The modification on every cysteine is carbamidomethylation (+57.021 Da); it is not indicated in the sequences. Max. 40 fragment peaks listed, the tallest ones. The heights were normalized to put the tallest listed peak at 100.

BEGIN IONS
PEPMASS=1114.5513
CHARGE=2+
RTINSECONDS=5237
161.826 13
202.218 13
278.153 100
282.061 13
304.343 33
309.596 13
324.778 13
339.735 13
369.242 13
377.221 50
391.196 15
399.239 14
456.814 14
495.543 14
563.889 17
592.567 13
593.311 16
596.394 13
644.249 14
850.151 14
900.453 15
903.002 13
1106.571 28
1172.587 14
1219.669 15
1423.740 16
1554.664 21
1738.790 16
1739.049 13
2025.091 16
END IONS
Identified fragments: 278.153: y2 +MK, 377.221: y3 +V, 1106.571: y10, 1219.669: y11 +I, 1423.740: y13 +GF, 391.196: b3 +KFD, 1554.664: b14, 1738.790: b16 +LA
Potential peptides:
- KFDQNGDGFITSDELALVMK | highly likely, 90%
Calculated mass: 2227.0831 Da
Precursor mass error: +2.2 ppm
Cleavages seen: 8 of 19
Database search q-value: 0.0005
Observed mass: 2227.088 Da

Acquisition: The digestion used trypsin. The mass spectrometer was Q Exactive.